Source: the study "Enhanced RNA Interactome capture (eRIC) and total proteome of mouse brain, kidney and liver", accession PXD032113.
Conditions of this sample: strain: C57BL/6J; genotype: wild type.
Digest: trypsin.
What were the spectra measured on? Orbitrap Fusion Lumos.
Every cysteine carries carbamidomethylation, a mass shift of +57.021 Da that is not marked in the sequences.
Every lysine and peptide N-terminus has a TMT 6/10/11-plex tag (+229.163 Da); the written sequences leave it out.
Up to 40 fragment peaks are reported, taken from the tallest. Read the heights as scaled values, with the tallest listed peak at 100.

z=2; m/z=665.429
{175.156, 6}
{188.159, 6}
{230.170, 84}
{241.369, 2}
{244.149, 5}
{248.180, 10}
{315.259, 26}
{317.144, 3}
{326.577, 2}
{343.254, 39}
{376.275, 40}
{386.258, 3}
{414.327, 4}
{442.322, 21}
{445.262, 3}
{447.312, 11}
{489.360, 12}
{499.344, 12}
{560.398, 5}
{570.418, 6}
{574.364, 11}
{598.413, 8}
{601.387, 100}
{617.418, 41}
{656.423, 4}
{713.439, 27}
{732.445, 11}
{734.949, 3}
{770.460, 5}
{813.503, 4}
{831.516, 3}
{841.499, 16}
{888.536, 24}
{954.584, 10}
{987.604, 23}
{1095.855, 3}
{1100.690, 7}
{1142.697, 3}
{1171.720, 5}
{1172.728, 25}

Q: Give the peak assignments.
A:
mz,ion
376.275,y1
489.360,y2
560.398,y3
617.418,y4
732.445,y5
831.516,y6
888.536,y7
987.604,y8
343.254,b1
442.322,b2
499.344,b3
598.413,b4
713.439,b5
770.460,b6
841.499,b7
954.584,b8
813.503,y6-H2O
315.259,a1
414.327,a2
570.418,a4
656.423,parent-H2O²⁺
230.170,tag ion

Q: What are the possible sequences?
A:
1) IVGVDGAIK (prob. 0.99)